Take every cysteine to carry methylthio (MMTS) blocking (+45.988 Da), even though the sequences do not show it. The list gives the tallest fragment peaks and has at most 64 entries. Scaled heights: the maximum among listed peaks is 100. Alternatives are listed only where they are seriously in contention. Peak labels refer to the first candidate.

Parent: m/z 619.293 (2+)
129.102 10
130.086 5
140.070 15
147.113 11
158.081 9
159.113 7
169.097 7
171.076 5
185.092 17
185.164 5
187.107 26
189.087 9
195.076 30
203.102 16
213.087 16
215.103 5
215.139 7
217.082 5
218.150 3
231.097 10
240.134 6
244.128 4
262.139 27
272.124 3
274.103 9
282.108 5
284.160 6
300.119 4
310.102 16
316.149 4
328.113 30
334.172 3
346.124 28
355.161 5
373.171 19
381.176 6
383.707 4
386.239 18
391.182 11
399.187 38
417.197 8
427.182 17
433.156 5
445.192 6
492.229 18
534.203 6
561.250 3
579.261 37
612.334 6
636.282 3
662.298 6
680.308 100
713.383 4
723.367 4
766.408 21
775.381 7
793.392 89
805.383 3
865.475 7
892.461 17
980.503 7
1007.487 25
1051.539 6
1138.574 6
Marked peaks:
y1	147.113
y2	262.139
y3	391.182
y4	492.229
y5	579.261
y6	680.308
y7	793.392
y8	892.461
y9	1007.487
b2	231.097
b3	346.124
b4	445.192
y1-H2O	129.102
y1-NH3	130.086
y2-H2O	244.128
y3-H2O	373.171
y5-H2O	561.250
y6-H2O	662.298
y7-H2O	775.381
b2-H2O	213.087
b3-H2O	328.113
b4-H2O	427.182
a2	203.102
a4	417.197
int. TS-H2O	171.076
int. DV-CO	187.107
int. TS	189.087
int. DV	215.103
int. IT	215.139
int. TD	217.082
int. TDV	316.149
int. STED	433.156
Sequence: ETDVITSTEDK (confident)
Modifications: none; Molecular formula: C50H84N12O24; Monoisotopic mass: 1236.5721 Da; Bond coverage: 9 of 10; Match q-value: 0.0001; Organism: Marchantia polymorpha; Observed mass: 1236.571 Da

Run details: Taxon: Marchantia polymorpha. For digestion, trypsin was used. Note that the data were acquired on Orbitrap Exploris 480 with HCD fragmentation.